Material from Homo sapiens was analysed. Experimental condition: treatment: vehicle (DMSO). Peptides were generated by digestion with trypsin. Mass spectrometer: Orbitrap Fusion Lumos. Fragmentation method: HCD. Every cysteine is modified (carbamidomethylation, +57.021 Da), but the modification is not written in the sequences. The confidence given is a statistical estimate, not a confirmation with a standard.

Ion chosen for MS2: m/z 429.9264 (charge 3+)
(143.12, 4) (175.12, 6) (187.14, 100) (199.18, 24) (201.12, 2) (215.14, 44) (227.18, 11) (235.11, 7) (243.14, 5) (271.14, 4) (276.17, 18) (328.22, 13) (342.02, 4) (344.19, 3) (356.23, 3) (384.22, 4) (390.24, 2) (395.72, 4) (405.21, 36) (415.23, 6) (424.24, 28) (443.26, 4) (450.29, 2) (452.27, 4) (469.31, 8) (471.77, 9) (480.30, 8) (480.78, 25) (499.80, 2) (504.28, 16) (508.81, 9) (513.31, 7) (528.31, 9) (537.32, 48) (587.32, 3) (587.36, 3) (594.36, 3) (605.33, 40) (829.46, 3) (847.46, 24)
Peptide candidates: {"TLLIK[GG]TVETR": "99%"}
Cleavages seen: 8 of 9
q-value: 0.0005
Protein: Vimentin (VIM, P08670)
Residues: 441-450
Precursor neutral mass: 1286.757 Da
Residues the ladder does not order: T1-L2
Peak annotations: {"175.12": "y1", "187.14": "a2", "199.18": "int LL-CO", "201.12": "int TV", "215.14": "b2", "227.18": "int LL", "276.17": "y2", "328.22": "b3", "344.19": "int K[GG]T", "356.23": "int IK[GG]", "405.21": "y3", "415.23": "y6-H2O++", "424.24": "y6++", "443.26": "int K[GG]TV", "469.31": "int LIK[GG]", "471.77": "y7-H2O++", "480.78": "y7++", "504.28": "y4", "528.31": "y8-H2O++", "537.32": "y8++", "587.32": "y5-H2O", "605.33": "y5", "829.46": "y6-H2O", "847.46": "y6"}